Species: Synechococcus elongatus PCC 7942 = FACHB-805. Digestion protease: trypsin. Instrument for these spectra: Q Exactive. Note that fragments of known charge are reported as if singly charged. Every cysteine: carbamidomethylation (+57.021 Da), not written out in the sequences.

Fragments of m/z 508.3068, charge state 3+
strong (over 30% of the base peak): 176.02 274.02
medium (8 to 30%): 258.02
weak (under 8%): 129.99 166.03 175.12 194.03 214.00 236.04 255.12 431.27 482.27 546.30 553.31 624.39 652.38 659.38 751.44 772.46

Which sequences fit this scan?
RLPDAVVIIDQKR (prob. 99%)

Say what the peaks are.
  175.12 y_1
  431.27 y_3
  546.30 y_4
  659.38 y_5
  772.46 y_6
  482.27 b_4
  553.31 b_5
  652.38 b_6
  751.44 b_7
  624.39 a_6

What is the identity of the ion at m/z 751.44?
The peak at m/z 751.44 is the ion b_7, which here means the first 7 residues (RLPDAVV), charge 1+.

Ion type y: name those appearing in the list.
y1, y3, y4, y5 and y6.

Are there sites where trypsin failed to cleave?
Missed cleavage count: 2; located after R1 and K12.

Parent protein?
Small ribosomal subunit protein uS2 (rpsB, Q31K59), residues 156 to 168 (not unique: other genes encoding it, 1).